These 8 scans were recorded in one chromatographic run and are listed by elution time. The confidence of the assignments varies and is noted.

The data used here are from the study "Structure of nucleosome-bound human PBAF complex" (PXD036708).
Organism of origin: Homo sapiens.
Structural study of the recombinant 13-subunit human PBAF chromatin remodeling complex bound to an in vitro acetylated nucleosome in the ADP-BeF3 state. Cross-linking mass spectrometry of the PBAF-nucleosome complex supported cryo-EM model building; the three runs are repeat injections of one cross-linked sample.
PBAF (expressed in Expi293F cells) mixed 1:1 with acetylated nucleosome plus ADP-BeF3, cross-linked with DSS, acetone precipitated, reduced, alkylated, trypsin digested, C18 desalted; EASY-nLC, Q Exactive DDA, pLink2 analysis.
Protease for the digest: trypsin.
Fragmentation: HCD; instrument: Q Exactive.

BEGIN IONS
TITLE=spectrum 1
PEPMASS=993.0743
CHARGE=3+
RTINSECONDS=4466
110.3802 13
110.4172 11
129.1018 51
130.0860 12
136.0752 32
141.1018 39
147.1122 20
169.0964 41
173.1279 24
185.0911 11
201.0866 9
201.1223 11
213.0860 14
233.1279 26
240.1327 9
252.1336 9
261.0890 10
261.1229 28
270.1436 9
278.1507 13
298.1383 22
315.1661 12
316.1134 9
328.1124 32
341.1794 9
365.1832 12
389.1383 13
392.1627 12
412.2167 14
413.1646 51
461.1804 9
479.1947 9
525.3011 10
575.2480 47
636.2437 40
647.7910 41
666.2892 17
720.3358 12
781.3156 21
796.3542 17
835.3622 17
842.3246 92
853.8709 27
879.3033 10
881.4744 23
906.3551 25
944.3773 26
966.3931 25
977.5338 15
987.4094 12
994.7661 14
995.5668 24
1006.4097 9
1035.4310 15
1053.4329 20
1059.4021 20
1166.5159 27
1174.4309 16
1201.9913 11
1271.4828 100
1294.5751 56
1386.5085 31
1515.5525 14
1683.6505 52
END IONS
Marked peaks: 147.1122 = y1 +K, 278.1507 = y2 +M, 365.1832 = y3 +S, 666.2892 = y6 +D(-h2o)GF, 781.3156 = y7 +D, 944.3773 = y8 +Y, 1059.4021 = y9 +D, 1174.4309 = y10 +D, 1271.4828 = y11 +P, 636.2437 = y11^2, 1386.5085 = y12 +D, 1515.5525 = y13 +E, 1683.6505 = y15 +PA, 842.3246 = y15^2, 906.3551 = y16^2 +Q, 1006.4097 = y18^2 +SI, 1201.9913 = y21^2 +PYM, 261.0890 = b2 +ME, 575.2480 = b5 +KGE, 835.3622 = b7 +PY, 966.3931 = b8 +M, 1053.4329 = b9 +S, 1166.5159 = b10 +I, 1294.5751 = b11 +Q, 647.7910 = b11^2, 796.3542 = b14^2 +PAE, 853.8709 = b15^2 +D, 129.1018 = y1-H2O, 130.0860 = y1-NH3, 261.1229 = y2-NH3, 1035.4310 = b9-H2O, 141.1018 = int(PA-CO), 169.0964 = int(PA), 173.1279 = int(SI-CO), 185.0911 = int(DP-CO), 201.0866 = int(AE), 201.1223 = int(SI), 213.0860 = int(DP), 298.1383 = int(PAE), 315.1661 = int(EKG), 316.1134 = int(AED), 328.1124 = int(DPD), 392.1627 = int(PYM), 412.2167 = int(KGEP), 413.1646 = int(PAED), 479.1947 = int(PYMS), 720.3358 = int(PYMSIQ), 136.0752 = Y immonium
Candidate: MEKGEPYMSIQPAEDPDDYDD(-h2o)GFSMK - likely

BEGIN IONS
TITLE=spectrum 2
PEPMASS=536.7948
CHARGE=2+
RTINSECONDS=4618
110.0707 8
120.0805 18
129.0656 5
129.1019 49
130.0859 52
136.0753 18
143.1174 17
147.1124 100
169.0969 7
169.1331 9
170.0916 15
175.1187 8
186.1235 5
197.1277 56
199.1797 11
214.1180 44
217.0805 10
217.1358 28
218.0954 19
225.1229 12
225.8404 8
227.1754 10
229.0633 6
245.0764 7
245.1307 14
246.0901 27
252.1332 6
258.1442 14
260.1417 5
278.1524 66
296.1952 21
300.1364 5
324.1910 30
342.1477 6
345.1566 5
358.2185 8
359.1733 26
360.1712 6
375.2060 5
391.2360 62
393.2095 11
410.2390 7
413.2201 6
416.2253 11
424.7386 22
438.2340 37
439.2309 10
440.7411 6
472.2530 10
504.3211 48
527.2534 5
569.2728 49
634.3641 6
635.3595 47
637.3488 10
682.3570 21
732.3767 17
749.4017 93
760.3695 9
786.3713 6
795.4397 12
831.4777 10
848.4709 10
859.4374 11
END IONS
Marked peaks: 147.1124 = y1 +K, 278.1524 = y2 +M, 391.2360 = y3 +L, 504.3211 = y4 +I, 635.3595 = y5 +M, 749.4017 = y6 +N, 375.2060 = y6^2, 848.4709 = y7 +V, 424.7386 = y7^2, 225.1229 = b2 +(pyro)-EL, 324.1910 = b3 +V, 438.2340 = b4 +N, 569.2728 = b5 +M, 682.3570 = b6 +I, 795.4397 = b7 +L, 129.1019 = y1-H2O, 130.0859 = y1-NH3, 260.1417 = y2-H2O, 732.3767 = y6-NH3, 416.2253 = y7-NH3^2, 197.1277 = a2, 296.1952 = a3, 410.2390 = a4, 186.1235 = int(VN-CO), 199.1797 = int(IL-CO), 214.1180 = int(VN), 217.1358 = int(MI-CO), 218.0954 = int(NM-CO), 227.1754 = int(IL), 245.1307 = int(MI), 246.0901 = int(NM), 345.1566 = int(VNM), 359.1733 = int(NMI)
Candidate: (pyro)-ELVNMILMK - likely

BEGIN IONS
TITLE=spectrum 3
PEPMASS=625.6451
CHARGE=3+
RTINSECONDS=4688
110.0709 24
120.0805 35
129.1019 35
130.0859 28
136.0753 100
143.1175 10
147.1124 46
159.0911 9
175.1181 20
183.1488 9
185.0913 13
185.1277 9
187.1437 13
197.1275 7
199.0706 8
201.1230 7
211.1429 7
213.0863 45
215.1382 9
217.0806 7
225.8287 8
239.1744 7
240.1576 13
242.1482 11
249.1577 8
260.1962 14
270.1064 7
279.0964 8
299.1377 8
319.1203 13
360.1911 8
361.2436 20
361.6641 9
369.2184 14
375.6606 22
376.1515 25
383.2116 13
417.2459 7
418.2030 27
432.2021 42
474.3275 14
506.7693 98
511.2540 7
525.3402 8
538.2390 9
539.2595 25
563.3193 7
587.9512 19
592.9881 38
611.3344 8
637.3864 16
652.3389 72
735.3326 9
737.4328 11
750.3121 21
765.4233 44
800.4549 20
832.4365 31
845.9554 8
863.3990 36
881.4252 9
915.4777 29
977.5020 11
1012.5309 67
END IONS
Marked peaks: 147.1124 = y1 +K, 260.1962 = y2 +I, 361.2436 = y3 +T, 474.3275 = y4 +L, 637.3864 = y5 +Y, 800.4549 = y6 +Y, 915.4777 = y7 +D, 1012.5309 = y8 +P, 506.7693 = y8^2, 881.4252 = y14^2, 587.9512 = y14^3, 211.1429 = b2 +LP, 750.3121 = b6, 375.6606 = b6^2, 863.3990 = b7 +L, 432.2021 = b7^2, 538.2390 = b9^2 +PD, 129.1019 = y1-H2O, 130.0859 = y1-NH3, 832.4365 = y14-H3PO4^2, 652.3389 = b6-H3PO4, 765.4233 = b7-H3PO4, 383.2116 = b7-H3PO4^2, 977.5020 = b9-H3PO4, 183.1488 = a2, 592.9881 = parent-H3PO4^3, 185.0913 = int(PD-CO), 187.1437 = int(LT-CO), 197.1275 = int(LT-H2O), 199.0706 = int(SE-H2O), 213.0863 = int(PD), 215.1382 = int(LT), 217.0806 = int(SE), 279.0964 = int(DY), 376.1515 = int(PDY), 136.0753 = Y immonium
Candidate: LPS(ph)RSELPDYYLTIK - possible; LPSRS(ph)ELPDYYLTIK - possible
The site of the modification is ambiguous.
Source protein: Protein polybromo-1 (PBRM1, Q86U86)

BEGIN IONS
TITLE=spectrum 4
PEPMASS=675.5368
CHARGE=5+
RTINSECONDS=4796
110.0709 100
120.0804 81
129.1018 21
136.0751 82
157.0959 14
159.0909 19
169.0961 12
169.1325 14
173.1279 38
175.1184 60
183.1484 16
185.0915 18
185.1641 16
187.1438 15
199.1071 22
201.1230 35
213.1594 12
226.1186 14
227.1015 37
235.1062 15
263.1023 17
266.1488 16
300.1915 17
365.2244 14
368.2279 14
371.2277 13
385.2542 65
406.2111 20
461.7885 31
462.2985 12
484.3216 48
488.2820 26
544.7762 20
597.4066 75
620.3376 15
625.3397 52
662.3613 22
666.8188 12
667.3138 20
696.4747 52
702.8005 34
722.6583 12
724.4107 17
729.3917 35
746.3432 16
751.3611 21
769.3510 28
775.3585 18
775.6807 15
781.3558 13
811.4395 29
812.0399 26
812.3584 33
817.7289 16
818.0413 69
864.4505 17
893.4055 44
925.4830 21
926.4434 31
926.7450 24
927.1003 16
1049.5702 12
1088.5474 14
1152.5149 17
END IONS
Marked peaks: 175.1184 = y1 +R, 385.2542 = y3 +PI, 484.3216 = y4 +V, 597.4066 = y5 +L, 696.4747 = y6 +V, 461.7885 = y8^2 +PE, 1152.5149 = b9, 702.8005 = b11^2 +HD, 368.2279 = y3-NH3, 110.0709 = H immonium, 120.0804 = F immonium
Candidate: RTFPLC(cam)FDDHDPAVIHENASQPEVLVPIR picked at isotope +1 - unlikely; RTFPLC(cam)FDDHDPAVIHEN(deam)ASQPEVLVPIR - unlikely
A deamidated peptide is hard to tell from a heavier isotope of the unmodified one.

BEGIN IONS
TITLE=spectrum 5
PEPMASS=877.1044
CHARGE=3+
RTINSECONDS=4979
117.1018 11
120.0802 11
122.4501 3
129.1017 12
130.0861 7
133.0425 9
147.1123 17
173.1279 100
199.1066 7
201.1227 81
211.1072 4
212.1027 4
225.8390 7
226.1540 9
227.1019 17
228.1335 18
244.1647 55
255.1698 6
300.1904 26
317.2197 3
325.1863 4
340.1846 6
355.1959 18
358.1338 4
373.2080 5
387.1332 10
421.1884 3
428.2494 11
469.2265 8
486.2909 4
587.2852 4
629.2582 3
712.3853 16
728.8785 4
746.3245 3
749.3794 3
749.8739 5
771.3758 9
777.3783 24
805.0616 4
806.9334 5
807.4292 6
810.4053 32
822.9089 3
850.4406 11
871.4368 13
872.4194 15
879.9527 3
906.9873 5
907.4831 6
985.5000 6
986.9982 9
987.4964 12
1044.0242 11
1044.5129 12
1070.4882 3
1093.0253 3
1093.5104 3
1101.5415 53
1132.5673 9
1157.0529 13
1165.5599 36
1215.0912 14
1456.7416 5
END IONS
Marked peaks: 147.1123 = y1 +K, 244.1647 = y2 +P, 373.2080 = y3 +E, 486.2909 = y4 +I, 712.3853 = y6 +PE, 872.4194 = y7 +C(cam), 985.5000 = y8 +L, 1132.5673 = y9 +F, 1456.7416 = y12 +PNI, 728.8785 = y12^2, 806.9334 = y13^2 +R, 850.4406 = y14^2 +S, 906.9873 = y15^2 +L, 986.9982 = y16^2 +C(cam), 1044.5129 = y17^2 +N(deam), 1101.5415 = y18^2 +N, 1165.5599 = y19^2 +Q, 777.3783 = y19^3, 1215.0912 = y20^2 +V, 810.4053 = y20^3, 201.1227 = b2 +SL, 300.1904 = b3 +V, 428.2494 = b4 +Q, 587.2852 = b10^2, 749.3794 = b13^2 +PNI, 822.9089 = b14^2 +F, 129.1017 = y1-H2O, 130.0861 = y1-NH3, 226.1540 = y2-H2O, 355.1959 = y3-H2O, 1093.0253 = y18-NH3^2, 1157.0529 = y19-NH3^2, 173.1279 = a2, 871.4368 = parent-NH3^3, 199.1066 = int(PE-CO), 212.1027 = int(PN), 227.1019 = int(PE), 228.1335 = int(VQ), 325.1863 = int(PNI), 340.1846 = int(PEI), 358.1338 = int(QNN(deam)), 387.1332 = int(C(cam)PE), 421.1884 = int(FLC(cam)), 469.2265 = int(PEIE), 120.0802 = F immonium, 133.0425 = C(cam) immonium, 807.4292 = y13^2+i, 907.4831 = y15^2+i, 987.4964 = y16^2+i
Candidate: SLVQNN(deam)C(cam)LSRPNIFLC(cam)PEIEPK - possible; SLVQN(deam)NC(cam)LSRPNIFLC(cam)PEIEPK - possible
The site of the modification is ambiguous.
Source protein: SWI/SNF complex subunit SMARCC2 (SMARCC2, Q8TAQ2)

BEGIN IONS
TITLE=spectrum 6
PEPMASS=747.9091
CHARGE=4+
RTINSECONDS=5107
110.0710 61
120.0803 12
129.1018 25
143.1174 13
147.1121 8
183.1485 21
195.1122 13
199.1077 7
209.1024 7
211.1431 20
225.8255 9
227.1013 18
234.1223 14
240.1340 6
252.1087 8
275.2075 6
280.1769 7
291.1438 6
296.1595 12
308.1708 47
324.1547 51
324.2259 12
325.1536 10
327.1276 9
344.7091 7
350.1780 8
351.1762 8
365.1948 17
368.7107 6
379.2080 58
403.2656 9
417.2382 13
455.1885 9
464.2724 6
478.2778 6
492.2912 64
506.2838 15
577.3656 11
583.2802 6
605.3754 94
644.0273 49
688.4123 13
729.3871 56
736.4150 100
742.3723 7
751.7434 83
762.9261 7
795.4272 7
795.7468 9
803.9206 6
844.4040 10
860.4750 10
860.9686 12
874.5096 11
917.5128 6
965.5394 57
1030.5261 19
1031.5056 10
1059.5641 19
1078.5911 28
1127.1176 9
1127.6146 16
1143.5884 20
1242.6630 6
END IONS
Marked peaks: 147.1121 = y1 +K, 275.2075 = y2 +K, 403.2656 = y3 +Q, 729.3871 = y6 +PND, 365.1948 = y6^2, 844.4040 = y7 +D, 1143.5884 = y10 +ISV, 1242.6630 = y11 +V, 803.9206 = y14^2 +INH, 860.4750 = y15^2 +I, 965.5394 = y17^2 +PI, 644.0273 = y17^3, 1078.5911 = y19^2 +PE, 1127.1176 = y20^2 +P, 751.7434 = y20^3, 795.4272 = y21^3 +M, 308.1708 = b2 +(cam)-LH, 379.2080 = b3 +A, 492.2912 = b4 +L, 605.3754 = b5 +L, 736.4150 = b6 +M, 368.7107 = b6^2, 417.2382 = b7^2 +P, 1059.5641 = b9 +PE, 129.1018 = y1-H2O, 143.1174 = a1, 280.1769 = a2, 183.1485 = int(PI-CO), 195.1122 = int(PP), 199.1077 = int(PE-CO), 209.1024 = int(HA), 211.1431 = int(PI), 227.1013 = int(PE), 252.1087 = int(NH), 324.1547 = int(PPE), 324.2259 = int(PII), 327.1276 = int(DPN), 351.1762 = int(NHV), 455.1885 = int(PNDQ), 478.2778 = int(IINH), 583.2802 = int(PNDQK), 688.4123 = int(PIIINH), 110.0710 = H immonium, 1127.6146 = y20^2+i
Candidate: (cam)-LHALLMPPEPIIINHVISVDPNDQKK - possible; LH(cam)ALLMPPEPIIINHVISVDPNDQKK - unlikely
The site of the modification is ambiguous.

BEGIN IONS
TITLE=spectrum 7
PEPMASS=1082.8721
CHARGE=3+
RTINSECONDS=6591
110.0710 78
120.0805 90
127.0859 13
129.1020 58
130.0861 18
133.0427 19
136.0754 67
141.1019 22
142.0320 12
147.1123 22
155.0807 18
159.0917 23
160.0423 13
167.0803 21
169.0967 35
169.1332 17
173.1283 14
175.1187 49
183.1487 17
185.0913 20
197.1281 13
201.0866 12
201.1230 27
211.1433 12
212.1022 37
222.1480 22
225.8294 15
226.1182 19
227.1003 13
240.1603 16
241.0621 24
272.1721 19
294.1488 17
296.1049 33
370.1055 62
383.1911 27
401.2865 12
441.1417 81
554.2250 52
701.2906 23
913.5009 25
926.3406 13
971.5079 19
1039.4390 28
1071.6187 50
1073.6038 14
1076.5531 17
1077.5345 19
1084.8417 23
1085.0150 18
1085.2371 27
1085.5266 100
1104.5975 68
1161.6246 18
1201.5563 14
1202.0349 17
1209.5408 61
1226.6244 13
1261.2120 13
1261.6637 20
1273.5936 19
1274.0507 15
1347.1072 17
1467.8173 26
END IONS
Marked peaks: 175.1187 = y1 +R, 401.2865 = y3 +II, 1071.6187 = y9, 1467.8173 = y12 +PNK(cam), 913.5009 = y15^2 +PNF, 1104.5975 = y19^2, 1039.4390 = b9, 133.0427 = a1, 296.1049 = a2, 383.1911 = int(PAVD), 120.0805 = F immonium, 136.0754 = Y immonium
Candidate: C(cam)YSDSLAEIPAVDPNFPNK(cam)PPLTFDIIR - possible

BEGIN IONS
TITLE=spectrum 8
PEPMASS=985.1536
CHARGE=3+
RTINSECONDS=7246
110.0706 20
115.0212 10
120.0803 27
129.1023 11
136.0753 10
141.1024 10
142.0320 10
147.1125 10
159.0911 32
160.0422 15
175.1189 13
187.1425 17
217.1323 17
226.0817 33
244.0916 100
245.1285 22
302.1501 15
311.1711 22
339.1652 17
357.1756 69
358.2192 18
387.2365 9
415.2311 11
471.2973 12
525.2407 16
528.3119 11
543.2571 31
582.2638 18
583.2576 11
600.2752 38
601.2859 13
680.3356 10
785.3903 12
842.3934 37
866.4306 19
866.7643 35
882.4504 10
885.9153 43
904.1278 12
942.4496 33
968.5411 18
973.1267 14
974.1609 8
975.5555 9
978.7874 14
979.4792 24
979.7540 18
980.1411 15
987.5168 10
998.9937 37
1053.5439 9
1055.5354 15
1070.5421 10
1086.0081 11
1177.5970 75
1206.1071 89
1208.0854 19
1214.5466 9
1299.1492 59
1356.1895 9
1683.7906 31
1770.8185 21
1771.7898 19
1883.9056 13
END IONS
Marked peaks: 175.1189 = y1 +R, 680.3356 = y5, 1214.5466 = y9, 1683.7906 = y14, 842.3934 = y14^2, 1770.8185 = y15 +S, 885.9153 = y15^2, 1883.9056 = y16 +I, 942.4496 = y16^2, 998.9937 = y17^2 +I, 1055.5354 = y18^2 +L, 1177.5970 = y20^2 +PF, 1206.1071 = y21^2 +G, 1299.1492 = y22^2 +W, 866.4306 = y22^3, 904.1278 = y23^3 +I, 244.0916 = b2 +EN, 357.1756 = b3 +I, 543.2571 = b4 +W, 600.2752 = b5 +G, 226.0817 = b2-H2O, 339.1652 = b3-H2O, 525.2407 = b4-H2O, 582.2638 = b5-H2O, 583.2576 = b5-NH3, 1053.5439 = b9-NH3, 979.4792 = parent-NH3^3, 217.1323 = int(PF-CO), 245.1285 = int(PF), 302.1501 = int(GPF), 415.2311 = int(GPFL), 471.2973 = int(PFLI), 110.0706 = H immonium, 120.0803 = F immonium, 159.0911 = W immonium, 866.7643 = y22^3+i
Candidate: ENIWGPFLIISPASTLN(-nh3)NWHQEFTR - unlikely; ENIWGPFLIISPASTLNN(-nh3)WHQEFTR - unlikely
The site of the modification is ambiguous.